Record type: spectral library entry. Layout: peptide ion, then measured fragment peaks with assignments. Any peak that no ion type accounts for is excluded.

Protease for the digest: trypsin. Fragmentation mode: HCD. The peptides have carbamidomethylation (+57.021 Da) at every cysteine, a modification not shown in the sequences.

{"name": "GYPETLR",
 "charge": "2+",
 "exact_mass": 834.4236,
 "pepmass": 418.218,
 "peak_list": [[158.092,26,"y1-NH3"],[175.119,180,"y1"],[187.144,26,"int. TL-CO"],[193.097,759,"a2"],[199.107,137,"int. PE-CO"],[215.138,27,"int. TL"],[221.092,38,"b2"],[227.102,106,"int. PE"],[271.177,26,"y2-NH3"],[288.203,47,"y2"],[299.171,80,"y5-H2O^2"],[308.176,679,"y5^2"],[310.139,14,"int. PET-H2O"],[328.149,74,"int. PET"],[372.224,14,"y3-NH3"],[389.250,428,"y3"],[500.283,87,"y4-H2O"],[518.292,580,"y4"],[597.338,32,"y5-H2O"],[598.318,66,"y5-NH3"],[615.345,999,"y5"]]}
Assignment confidence: 99%

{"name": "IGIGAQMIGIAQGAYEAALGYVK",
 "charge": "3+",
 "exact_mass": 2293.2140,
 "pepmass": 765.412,
 "peak_list": [[143.117,100,"a2"],[147.113,177,"y1"],[171.113,148,"b2"],[186.087,123,"int. QG"],[200.103,350,"int. AQ"],[207.113,97,"int. AY-CO"],[221.092,94,"int. GY"],[235.107,52,"int. AY"],[242.150,132,"int. IGA"],[246.181,323,"y2"],[257.124,386,"int. GAQ"],[265.118,144,"int. YE-CO"],[284.198,89,"b3"],[293.113,362,"int. YE"],[299.172,140,"int. GIGA"],[334.176,51,"int. LGY"],[364.150,149,"int. AYE"],[370.209,86,"int. IGAQ"],[373.192,86,"int. QMI"],[388.165,91,"int. GAQM"],[409.245,226,"y3"],[412.255,109,"b5"],[466.266,654,"y4"],[540.320,191,"b6"],[579.349,480,"y5"],[626.329,203,"y12-H2O^2"],[643.364,113,"a7"],[650.386,549,"y6"],[653.339,184,"b7-H2O"],[671.355,551,"b7"],[721.424,986,"y7"],[784.440,244,"b8"],[813.464,92,"a9"],[823.456,143,"b9-H2O"],[832.458,136,"y8-H2O"],[841.462,799,"b9"],[850.466,759,"y8"],[926.554,103,"a10"],[954.544,450,"b10"],[1013.528,999,"y9"],[1025.590,182,"b11"],[1084.573,225,"y10"],[1141.588,827,"y11"],[1252.626,116,"y12-NH3"],[1269.652,143,"y12"],[1281.700,214,"b14"],[1340.691,128,"y13"]]}
Assignment confidence: 99%

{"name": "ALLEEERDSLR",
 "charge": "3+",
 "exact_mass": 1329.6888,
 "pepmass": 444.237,
 "peak_list": [[157.133,365,"a2"],[158.092,19,"y1-NH3"],[175.119,117,"y1"],[185.128,113,"b2"],[215.139,79,"int. LE-CO"],[243.133,47,"int. LE"],[288.202,15,"y2"],[323.685,43,"y5^2"],[375.235,129,"y3"],[388.206,130,"y6^2"],[452.727,135,"y7^2"],[490.260,44,"y4"],[508.243,52,"y8-H2O^2"],[517.248,298,"y8^2"],[564.783,18,"y9-H2O^2"],[565.280,39,"y9-NH3^2"],[573.790,999,"y9^2"],[629.331,30,"y5-NH3"],[630.332,131,"y10^2"],[758.378,24,"y6-NH3"],[887.423,65,"y7-NH3"],[1016.466,51,"y8-NH3"]]}
Assignment confidence: 99%

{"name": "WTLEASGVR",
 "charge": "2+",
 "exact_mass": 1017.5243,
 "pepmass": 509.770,
 "peak_list": [[158.092,49,"y1-NH3"],[159.092,999,"W immonium"],[175.119,225,"y1"],[260.140,24,"a2"],[270.123,60,"b2-H2O"],[418.239,75,"y4"],[489.278,192,"y5"],[618.320,215,"y6"],[731.404,342,"y7"],[832.452,250,"y8"]]}
Assignment confidence: 99%